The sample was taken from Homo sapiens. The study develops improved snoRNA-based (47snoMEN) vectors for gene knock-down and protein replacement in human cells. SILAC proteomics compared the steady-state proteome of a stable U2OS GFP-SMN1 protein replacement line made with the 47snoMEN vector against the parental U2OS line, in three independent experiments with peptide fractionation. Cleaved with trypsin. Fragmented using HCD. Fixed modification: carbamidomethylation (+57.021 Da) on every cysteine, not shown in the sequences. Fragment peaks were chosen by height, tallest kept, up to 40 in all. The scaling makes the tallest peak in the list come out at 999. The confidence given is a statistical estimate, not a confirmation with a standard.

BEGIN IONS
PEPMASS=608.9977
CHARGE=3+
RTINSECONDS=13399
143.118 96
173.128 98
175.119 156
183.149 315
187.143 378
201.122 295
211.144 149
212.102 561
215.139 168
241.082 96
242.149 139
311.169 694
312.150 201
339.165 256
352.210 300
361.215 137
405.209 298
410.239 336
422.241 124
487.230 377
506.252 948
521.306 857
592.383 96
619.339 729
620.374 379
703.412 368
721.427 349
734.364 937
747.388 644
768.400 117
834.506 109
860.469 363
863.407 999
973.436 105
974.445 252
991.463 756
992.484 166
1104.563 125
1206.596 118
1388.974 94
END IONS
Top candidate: PLPNVVTLQQ(deam)DITTER
How sure: secure
Molecular formula: C79H133N21O28
Calculated monoisotopic mass: 1823.9629 Da
Bonds covered: 12 of 15
Source protein: pre-rRNA 2'-O-ribose RNA methyltransferase FTSJ3 (FTSJ3, Q8IY81)
Position in protein: 82-97
Measured neutral mass: 1823.971 Da
Residues whose order the peaks leave open: P1-L2, P3-N4, T14-E15
Peak annotations:
- 173.128: VT-CO internal
- 175.119: y1+
- 183.149: a2+
- 187.143: TL-CO internal
- 201.122: VT internal
- 211.144: b2+
- 212.102: PN internal
- 215.139: TL internal
- 242.149: LQ internal
- 311.169: PNV internal
- 405.209: y3+
- 410.239: PNVV internal
- 422.241: b4+
- 487.230: y8-H2O++
- 506.252: y4+
- 521.306: b5+
- 592.383: a6+
- 619.339: y5+
- 620.374: b6+
- 703.412: b7-H2O+
- 721.427: b7+
- 734.364: y6+
- 834.506: b8+
- 863.407: y7+
- 974.445: y8-NH3+
- 991.463: y8+